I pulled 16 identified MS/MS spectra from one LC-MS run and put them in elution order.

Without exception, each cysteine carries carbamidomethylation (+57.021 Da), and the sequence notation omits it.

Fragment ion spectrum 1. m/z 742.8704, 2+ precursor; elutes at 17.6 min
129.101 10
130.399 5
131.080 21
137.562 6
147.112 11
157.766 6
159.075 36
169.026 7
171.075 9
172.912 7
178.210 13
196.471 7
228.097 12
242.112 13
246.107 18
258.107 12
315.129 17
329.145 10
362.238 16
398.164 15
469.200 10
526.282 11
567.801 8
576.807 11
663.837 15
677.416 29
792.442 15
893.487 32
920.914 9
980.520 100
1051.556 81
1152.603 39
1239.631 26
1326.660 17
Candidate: SASSTASTDTTLSKK
Confidence in the match: 99%
Competing matches: -
Calculated monoisotopic mass: 1483.7366 Da; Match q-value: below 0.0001; Stretches of unproven order: S1-A2, T10-L12, S13-K14
What each peak is:
129.10 y1-H2O
131.08 a2
147.11 y1
159.08 b2
228.10 b3-H2O
246.11 b3
315.13 b4-H2O
362.24 y3
526.28 y10^2
567.80 y11-H2O^2
576.81 y11^2
663.84 y13^2
677.42 y6
792.44 y7
893.49 y8
980.52 y9
1051.56 y10
1152.60 y11
1239.63 y12
1326.66 y13

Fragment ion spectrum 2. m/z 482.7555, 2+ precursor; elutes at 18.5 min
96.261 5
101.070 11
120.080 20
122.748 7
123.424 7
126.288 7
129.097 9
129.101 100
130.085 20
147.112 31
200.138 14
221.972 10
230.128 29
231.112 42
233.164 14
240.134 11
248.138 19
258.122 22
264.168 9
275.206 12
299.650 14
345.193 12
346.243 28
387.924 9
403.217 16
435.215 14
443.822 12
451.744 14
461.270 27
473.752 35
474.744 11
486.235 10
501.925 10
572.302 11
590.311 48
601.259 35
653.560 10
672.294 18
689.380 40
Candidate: QFVEDAKK
Confidence in the match: 99%
Competing matches: -
Calculated monoisotopic mass: 963.5025 Da; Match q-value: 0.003; Stretches of unproven order: Q1-F2
What each peak is:
101.07 a1
120.08 imm F
129.10 y1-H2O
130.09 y1-NH3
147.11 y1
200.14 int(AK)
248.14 a2
258.12 b2-H2O
275.21 y2
345.19 y6^2
346.24 y3
461.27 y4
473.75 p-H2O^2
486.24 b4-H2O
572.30 y5-H2O
590.31 y5
601.26 b5-H2O
672.29 b6-H2O
689.38 y6

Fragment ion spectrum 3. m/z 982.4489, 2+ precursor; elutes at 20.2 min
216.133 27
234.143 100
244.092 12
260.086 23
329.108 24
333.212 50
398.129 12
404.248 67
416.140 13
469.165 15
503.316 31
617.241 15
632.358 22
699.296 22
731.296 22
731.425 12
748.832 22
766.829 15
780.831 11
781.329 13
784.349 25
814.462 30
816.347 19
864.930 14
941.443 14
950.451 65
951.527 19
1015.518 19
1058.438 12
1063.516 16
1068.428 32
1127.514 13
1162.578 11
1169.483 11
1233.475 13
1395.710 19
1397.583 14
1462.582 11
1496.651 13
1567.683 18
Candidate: GDSSSASDNKHM(ox)VEVAVSK
Confidence in the match: 90%
Competing matches: -
Calculated monoisotopic mass: 1962.8953 Da; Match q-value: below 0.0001; Stretches of unproven order: G1-S3, S4-K10, H11-M12, S18-K19
What each peak is:
216.13 y2-H2O
234.14 y2
260.09 b3
329.11 b4-H2O
333.21 y3
404.25 y4
416.14 b5-H2O
503.32 y5
617.24 b12^2
632.36 y6
731.30 b14^2
731.43 y7
780.83 b15^2
781.33 b15^2 isotope
814.46 y8-CH4SO
816.35 b16^2
950.45 p-CH4SO^2
951.53 y9-CH4SO
1015.52 y9
1068.43 b11-H2O
1169.48 b12-CH4SO
1233.48 b12
1395.71 y13-CH4SO
1397.58 b14-CH4SO
1496.65 b15-CH4SO
1567.68 b16-CH4SO

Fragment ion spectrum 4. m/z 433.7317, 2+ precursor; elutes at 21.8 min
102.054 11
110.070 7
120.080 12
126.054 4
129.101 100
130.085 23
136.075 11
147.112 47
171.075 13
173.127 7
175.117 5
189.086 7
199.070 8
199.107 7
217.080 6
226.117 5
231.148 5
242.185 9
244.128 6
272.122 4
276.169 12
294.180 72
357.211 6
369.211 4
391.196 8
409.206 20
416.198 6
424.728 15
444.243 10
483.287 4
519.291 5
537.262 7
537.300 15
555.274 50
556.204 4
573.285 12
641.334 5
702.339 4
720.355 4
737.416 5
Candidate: ESLKDFK
Confidence in the match: 99%
Competing matches: -
Calculated monoisotopic mass: 865.4545 Da; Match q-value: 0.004; Stretches of unproven order: none
What each peak is:
102.05 a1
120.08 imm F
129.10 y1-H2O
130.09 y1-NH3
147.11 y1
189.09 a2
199.07 b2-H2O
217.08 b2
242.19 int(LK)
244.13 int(KD)
276.17 y2-H2O
294.18 y2
357.21 int(LKD)
369.21 y6^2
391.20 y3-H2O
409.21 y3
424.73 p-H2O^2
444.24 int(SLKD)
519.29 y4-H2O
537.30 y4
555.27 b5-H2O
573.29 b5
702.34 b6-H2O
720.36 b6
737.42 y6

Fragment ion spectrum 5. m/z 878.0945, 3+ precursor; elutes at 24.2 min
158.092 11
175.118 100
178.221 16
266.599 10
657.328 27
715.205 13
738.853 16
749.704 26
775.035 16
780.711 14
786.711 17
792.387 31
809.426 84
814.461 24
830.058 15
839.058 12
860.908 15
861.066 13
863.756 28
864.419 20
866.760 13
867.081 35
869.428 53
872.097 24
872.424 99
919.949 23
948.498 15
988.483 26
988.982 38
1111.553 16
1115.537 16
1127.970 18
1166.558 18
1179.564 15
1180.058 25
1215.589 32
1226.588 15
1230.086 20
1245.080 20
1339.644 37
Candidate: KEEGGRHTPFHNNYRPQFYVR
Confidence in the match: 90%
Competing matches: -
Calculated monoisotopic mass: 2631.2843 Da; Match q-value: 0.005; Stretches of unproven order: K1-E2, E3-R6, P9-R15, P16-Y19
What each peak is:
158.09 y1-NH3
175.12 y1
657.33 b6
738.85 y11-NH3^2
792.39 y19^3
809.43 y6
860.91 y13-NH3^2
869.43 y13^2
872.10 p-H2O^3
872.42 p-NH3^3
919.95 y14^2
948.50 y7-NH3
988.48 y15^2
988.98 y15^2 isotope
1111.55 y8-NH3
1179.56 y19-NH3^2
1180.06 b19^2
1339.64 y10-NH3

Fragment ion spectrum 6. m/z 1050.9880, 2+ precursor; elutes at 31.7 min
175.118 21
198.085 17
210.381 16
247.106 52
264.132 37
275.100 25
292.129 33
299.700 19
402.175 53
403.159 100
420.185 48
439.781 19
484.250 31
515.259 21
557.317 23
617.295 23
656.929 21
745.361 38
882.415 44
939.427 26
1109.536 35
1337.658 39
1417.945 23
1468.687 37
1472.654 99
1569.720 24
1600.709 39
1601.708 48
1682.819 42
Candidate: (pyro)-QYQITM(ox)LDNLHNFHEAK
Confidence in the match: 99%
Competing matches: -
Calculated monoisotopic mass: 2099.9735 Da; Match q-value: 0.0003; Stretches of unproven order: Q1-Y2, I4-T5, L7-D8, N9-L10, N12-F13, H14-K17
What each peak is:
247.11 a2
264.13 int(YQ-CO)
275.10 b2
292.13 int(YQ)
403.16 b3
484.25 y4
617.30 b5
745.36 y6
882.42 y7
1109.54 y9
1337.66 y11
1600.71 b13-NH3
1601.71 b13-NH3 isotope

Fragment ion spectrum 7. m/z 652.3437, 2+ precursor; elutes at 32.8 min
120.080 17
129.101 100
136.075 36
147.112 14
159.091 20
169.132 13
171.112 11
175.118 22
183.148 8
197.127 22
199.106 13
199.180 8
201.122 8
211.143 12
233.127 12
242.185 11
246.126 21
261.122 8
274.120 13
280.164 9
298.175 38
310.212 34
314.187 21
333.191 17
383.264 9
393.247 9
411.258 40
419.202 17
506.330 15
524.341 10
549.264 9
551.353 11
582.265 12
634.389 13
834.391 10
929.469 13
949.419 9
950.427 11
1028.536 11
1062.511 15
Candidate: IKIDGDLTDWK
Confidence in the match: 90%
Competing matches: -
Calculated monoisotopic mass: 1302.6820 Da; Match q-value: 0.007; Stretches of unproven order: I1-K2, G5-L7, T8-D9
What each peak is:
129.10 y1-H2O
147.11 y1
159.09 imm W
242.19 b2
333.19 y2
549.26 y4
834.39 y7
949.42 y8
1062.51 y9

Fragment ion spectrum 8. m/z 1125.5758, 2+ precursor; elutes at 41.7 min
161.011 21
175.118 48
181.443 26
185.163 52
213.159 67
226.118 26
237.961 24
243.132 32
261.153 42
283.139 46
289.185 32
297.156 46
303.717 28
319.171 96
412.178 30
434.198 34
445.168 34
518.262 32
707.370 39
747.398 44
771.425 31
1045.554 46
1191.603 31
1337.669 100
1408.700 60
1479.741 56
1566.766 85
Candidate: VIIDDKSAAYEAVQSLIDSGR
Confidence in the match: 99%
Competing matches: -
Calculated monoisotopic mass: 2249.1539 Da; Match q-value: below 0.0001; Stretches of unproven order: V1-I2, I3-K6, Y10-E11, A12-Q14, S15-I17, S19-G20
What each peak is:
175.12 y1
185.16 a2
213.16 b2
319.17 y3
434.20 y4
747.40 y7
771.43 b7
1045.55 y10
1337.67 y12
1408.70 y13
1479.74 y14
1566.77 y15

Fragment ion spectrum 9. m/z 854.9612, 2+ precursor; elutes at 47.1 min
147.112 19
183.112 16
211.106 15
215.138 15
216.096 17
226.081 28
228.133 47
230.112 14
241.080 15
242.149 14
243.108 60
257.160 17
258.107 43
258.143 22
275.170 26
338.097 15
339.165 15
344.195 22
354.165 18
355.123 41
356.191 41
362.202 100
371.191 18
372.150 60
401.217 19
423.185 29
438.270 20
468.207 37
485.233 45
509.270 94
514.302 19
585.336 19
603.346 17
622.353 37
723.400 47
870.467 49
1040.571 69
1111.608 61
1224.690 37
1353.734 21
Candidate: INQELAGLFTLFSQK
Confidence in the match: 99%
Competing matches: -
Calculated monoisotopic mass: 1707.9196 Da; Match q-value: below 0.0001; Stretches of unproven order: I1-N2, G7-L8
What each peak is:
147.11 y1
211.11 b2-NH3
215.14 int(TL)
216.10 int(SQ)
228.13 b2
230.11 int(QE-CO)
242.15 int(LAG)
243.11 int(NQ)
257.16 y2-H2O
258.11 int(QE)
258.14 y2-NH3
275.17 y2
339.17 b3-NH3
344.20 y3-H2O
356.19 b3
362.20 y3
371.19 int(QEL)
372.15 int(NQE)
468.21 b4-NH3
485.23 b4
509.27 y4
622.35 y5
723.40 y6
870.47 y7
1040.57 y9
1111.61 y10
1224.69 y11
1353.73 y12

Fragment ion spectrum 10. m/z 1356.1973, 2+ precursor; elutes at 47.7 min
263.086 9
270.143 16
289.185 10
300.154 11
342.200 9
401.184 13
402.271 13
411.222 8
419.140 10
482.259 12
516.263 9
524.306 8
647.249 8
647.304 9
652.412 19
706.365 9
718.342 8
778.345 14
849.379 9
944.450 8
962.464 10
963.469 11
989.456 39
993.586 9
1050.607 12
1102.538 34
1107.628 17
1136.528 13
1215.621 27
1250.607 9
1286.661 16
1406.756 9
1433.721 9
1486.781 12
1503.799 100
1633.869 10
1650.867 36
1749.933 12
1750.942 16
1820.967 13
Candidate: MMSSLLDLAVFPGNQGGPLMHIIAAK
Confidence in the match: 99%
Competing matches: -
Calculated monoisotopic mass: 2710.4009 Da; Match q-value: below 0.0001; Stretches of unproven order: S3-D7, G13-Q15, P18-M20, H21-I22, A24-K26
What each peak is:
263.09 b2
289.19 y3
300.15 int(DLA)
342.20 int(LLD)
402.27 y4
419.14 b4-H2O
652.41 y6
778.35 b7
944.45 b9-H2O
962.46 b9
963.47 b9 isotope
993.59 y9
1050.61 y10
1107.63 y11
1406.76 y14
1486.78 y15-NH3
1503.80 y15
1650.87 y16
1749.93 y17
1750.94 y17 isotope
1820.97 y18

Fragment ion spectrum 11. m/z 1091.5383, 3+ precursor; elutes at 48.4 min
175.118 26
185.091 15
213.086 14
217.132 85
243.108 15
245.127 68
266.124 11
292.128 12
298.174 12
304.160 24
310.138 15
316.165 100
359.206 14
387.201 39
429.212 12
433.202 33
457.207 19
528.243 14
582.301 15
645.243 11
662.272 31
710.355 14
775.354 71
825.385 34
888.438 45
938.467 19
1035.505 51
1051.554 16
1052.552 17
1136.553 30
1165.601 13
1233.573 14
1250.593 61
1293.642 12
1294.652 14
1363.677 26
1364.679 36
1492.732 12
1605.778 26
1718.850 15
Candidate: ETPFAAPISFHQDLINQLNTFILNDEER
Confidence in the match: 90%
Competing matches: -
Calculated monoisotopic mass: 3271.6150 Da; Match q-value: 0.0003; Stretches of unproven order: E1-L14, N16-Q17, N24-D25
What each peak is:
175.12 y1
213.09 b2-H2O
217.13 int(PF-CO)
243.11 int(NQ)
245.13 int(PF)
266.12 int(HQ)
298.17 int(PIS)
304.16 y2
310.14 b3-H2O
316.17 int(PFA)
387.20 int(PFAA)
433.20 y3
457.21 b4-H2O
528.24 b5-H2O
582.30 int(PISFH)
645.24 y5-NH3
662.27 y5
710.36 int(PISFHQ)
775.35 y6
888.44 y7
1035.51 y8
1136.55 y9
1233.57 y10-NH3
1250.59 y10
1363.68 y11
1364.68 y11 isotope
1605.78 y13
1718.85 y14

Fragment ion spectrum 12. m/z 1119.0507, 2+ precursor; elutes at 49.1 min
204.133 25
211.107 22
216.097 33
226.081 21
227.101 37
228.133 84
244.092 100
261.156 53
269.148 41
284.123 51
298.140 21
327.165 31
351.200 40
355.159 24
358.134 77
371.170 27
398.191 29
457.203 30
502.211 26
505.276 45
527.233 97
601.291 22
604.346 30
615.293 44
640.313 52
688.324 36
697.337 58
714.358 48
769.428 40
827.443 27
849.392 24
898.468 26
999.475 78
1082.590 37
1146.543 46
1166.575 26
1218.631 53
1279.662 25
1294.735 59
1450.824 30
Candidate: NENVTSFAGVPSWMLVLMNK
Confidence in the match: 90%
Competing matches: -
Calculated monoisotopic mass: 2236.1020 Da; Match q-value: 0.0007; Stretches of unproven order: N1-E2, T5-V10, P11-L15, L17-M18, N19-K20
What each peak is:
216.10 a2
226.08 b2-H2O
228.13 int(AGV)
244.09 b2
261.16 y2
358.13 b3
371.17 int(PSW)
457.20 b4
502.21 int(PSWM)
505.28 y4
604.35 y5
615.29 int(PSWML)
714.36 int(PSWMLV)
1218.63 y10

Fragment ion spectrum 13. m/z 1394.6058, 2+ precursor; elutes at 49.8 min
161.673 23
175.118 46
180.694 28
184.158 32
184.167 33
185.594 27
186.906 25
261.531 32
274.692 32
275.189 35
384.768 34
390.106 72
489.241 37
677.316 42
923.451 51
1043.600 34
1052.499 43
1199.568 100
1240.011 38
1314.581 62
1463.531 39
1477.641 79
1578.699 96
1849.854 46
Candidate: LCGGDMGFTSALTYDFEVFSTAQDR
Confidence in the match: 90%
Competing matches: -
Calculated monoisotopic mass: 2787.2156 Da; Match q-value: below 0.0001; Stretches of unproven order: L1-T9, S10-L12, V18-F19, S20-T21, A22-D24
What each peak is:
175.12 y1
390.11 int(CGGD)
489.24 y4
677.32 y6
923.45 y8
1052.50 y9
1199.57 y10
1314.58 y11
1477.64 y12
1578.70 y13
1849.85 y16

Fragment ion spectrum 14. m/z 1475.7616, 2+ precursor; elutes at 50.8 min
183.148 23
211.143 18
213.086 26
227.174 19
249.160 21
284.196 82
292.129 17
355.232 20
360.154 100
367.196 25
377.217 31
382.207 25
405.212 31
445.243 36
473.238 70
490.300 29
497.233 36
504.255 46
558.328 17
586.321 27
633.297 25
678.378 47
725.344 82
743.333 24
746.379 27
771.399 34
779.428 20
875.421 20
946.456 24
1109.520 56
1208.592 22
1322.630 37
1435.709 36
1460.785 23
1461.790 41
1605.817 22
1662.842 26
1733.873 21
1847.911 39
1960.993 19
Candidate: GILYAPDFLINAGGIINVYAELEHYGK
Confidence in the match: 98%
Competing matches: -
Calculated monoisotopic mass: 2949.5276 Da; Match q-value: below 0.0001; Stretches of unproven order: G1-L3, Y4-L9, G14-I15, Y25-K27
What each peak is:
284.20 b3
360.15 int(PDF)
367.20 y3
445.24 int(LYAP)
473.24 int(PDFL)
504.26 y4
586.32 int(PDFLI)
633.30 y5
746.38 y6
875.42 y7
946.46 y8
1109.52 y9
1208.59 y10
1322.63 y11
1435.71 y12
1605.82 y14
1662.84 y15
1733.87 y16
1847.91 y17
1960.99 y18

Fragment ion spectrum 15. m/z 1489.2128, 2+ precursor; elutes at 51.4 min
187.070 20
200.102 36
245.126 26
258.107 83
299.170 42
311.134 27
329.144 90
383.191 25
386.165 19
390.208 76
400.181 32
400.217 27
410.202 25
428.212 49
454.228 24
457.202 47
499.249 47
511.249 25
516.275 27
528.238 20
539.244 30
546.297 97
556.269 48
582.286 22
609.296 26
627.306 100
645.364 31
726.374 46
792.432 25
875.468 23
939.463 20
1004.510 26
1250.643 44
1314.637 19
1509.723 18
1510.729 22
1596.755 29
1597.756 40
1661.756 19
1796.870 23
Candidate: AVAGEAQVPFFSLSGSDFVEM(ox)FVGVGASR
Confidence in the match: 90%
Competing matches: -
Calculated monoisotopic mass: 2976.4328 Da; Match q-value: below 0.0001; Stretches of unproven order: A1-G4, P9-D17, F18-E20, G24-V25, G26-R29
What each peak is:
187.07 int(GE)
200.10 int(AQ)
245.13 y2-NH3
258.11 int(AGE)
299.17 b4
311.13 int(EAQ-H2O)
329.14 int(EAQ)
386.17 int(GEAQ)
390.21 y4
400.22 a5
410.20 b5-H2O
428.21 b5
499.25 b6
546.30 y6
609.30 b7-H2O
627.31 b7
645.36 y7
726.37 b8
792.43 y8
875.47 y9-CH4SO
939.46 y9
1004.51 y10-CH4SO
1250.64 y12-CH4SO
1314.64 y12
1509.72 y15-CH4SO
1510.73 y15-CH4SO isotope
1596.76 y16-CH4SO
1597.76 y16-CH4SO isotope
1796.87 y18-CH4SO

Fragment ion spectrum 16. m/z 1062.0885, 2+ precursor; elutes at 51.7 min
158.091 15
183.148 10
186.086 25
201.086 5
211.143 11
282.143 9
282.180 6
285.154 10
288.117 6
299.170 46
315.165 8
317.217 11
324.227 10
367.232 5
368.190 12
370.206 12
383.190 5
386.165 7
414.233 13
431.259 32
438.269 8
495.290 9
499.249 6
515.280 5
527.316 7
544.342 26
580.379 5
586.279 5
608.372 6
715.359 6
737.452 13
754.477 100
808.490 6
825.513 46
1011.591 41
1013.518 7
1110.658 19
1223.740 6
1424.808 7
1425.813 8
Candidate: NAIAESLSNLVWAPIINGLK
Confidence in the match: 99%
Competing matches: -
Calculated monoisotopic mass: 2122.1786 Da; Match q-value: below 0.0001; Stretches of unproven order: N1-A2, S8-N9, P14-I15, G18-K20
What each peak is:
158.09 a2
183.15 int(PI-CO)
186.09 b2
201.09 int(AE)
211.14 int(PI)
282.14 b3-NH3
282.18 int(API)
285.15 int(ING)
288.12 int(AES)
299.17 b3
315.17 int(LSN)
317.22 y3
324.23 int(PII)
370.21 b4
414.23 y4-NH3
431.26 y4
438.27 int(PIIN)
495.29 int(PIING)
499.25 b5
527.32 y5-NH3
544.34 y5
586.28 b6
608.37 int(PIINGL)
737.45 y7-NH3
754.48 y7
808.49 y8-NH3
825.51 y8
1011.59 y9
1013.52 b10
1110.66 y10
1223.74 y11
1424.81 y13
1425.81 y13 isotope

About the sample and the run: Taxonomy: Flavobacterium johnsoniae UW101. Sample conditions: strain: UW101; material: soluble fraction; extract: SDS-PAGE gel bands, trypsin digest. The proteins underwent trypsin digestion. Mass spectrometer used: Orbitrap Fusion Lumos.